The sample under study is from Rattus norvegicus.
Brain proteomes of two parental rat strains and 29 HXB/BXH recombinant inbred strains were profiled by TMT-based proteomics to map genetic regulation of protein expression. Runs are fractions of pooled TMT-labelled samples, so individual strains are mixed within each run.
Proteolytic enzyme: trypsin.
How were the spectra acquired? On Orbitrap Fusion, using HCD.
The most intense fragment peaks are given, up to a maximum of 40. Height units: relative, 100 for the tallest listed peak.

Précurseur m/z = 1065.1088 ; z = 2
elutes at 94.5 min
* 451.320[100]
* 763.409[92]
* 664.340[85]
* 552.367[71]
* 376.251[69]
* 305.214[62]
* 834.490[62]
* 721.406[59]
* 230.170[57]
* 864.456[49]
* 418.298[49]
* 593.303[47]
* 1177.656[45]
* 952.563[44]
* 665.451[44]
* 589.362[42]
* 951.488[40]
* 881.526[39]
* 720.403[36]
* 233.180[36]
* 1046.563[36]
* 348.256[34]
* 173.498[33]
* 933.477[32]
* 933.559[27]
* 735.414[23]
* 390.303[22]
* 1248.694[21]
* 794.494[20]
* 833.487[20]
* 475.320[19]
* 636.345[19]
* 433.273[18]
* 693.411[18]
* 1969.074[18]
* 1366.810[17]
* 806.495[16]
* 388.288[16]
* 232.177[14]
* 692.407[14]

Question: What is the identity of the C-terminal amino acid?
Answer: Lysine, symbol K.

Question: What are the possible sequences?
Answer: [TMTpro]-AGC[Carbamidomethyl]AVTSLLASELTK[TMTpro] - secure

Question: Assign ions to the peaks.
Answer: 451.32 is y1 | 552.37 is y2 | 665.45 is y3 | 794.49 is y4 | 881.53 is y5 | 952.56 is y6 | 1366.81 is y10 | 376.25 is b1 | 433.27 is b2 | 593.30 is b3 | 664.34 is b4 | 763.41 is b5 | 864.46 is b6 | 951.49 is b7 | 1177.66 is b9 | 1248.69 is b10 | 933.48 is b7-H2O | 1046.56 is b8-H2O | 348.26 is a1 | 636.35 is a4 | 735.41 is a5 | 305.21 is intact tag

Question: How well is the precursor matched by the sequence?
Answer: Calculated m/z 1065.1102 implies an error of -1.3 ppm.

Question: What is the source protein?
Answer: Protein diaphanous homolog 1 (Diaph1, F1M775), residues 1218 to 1232.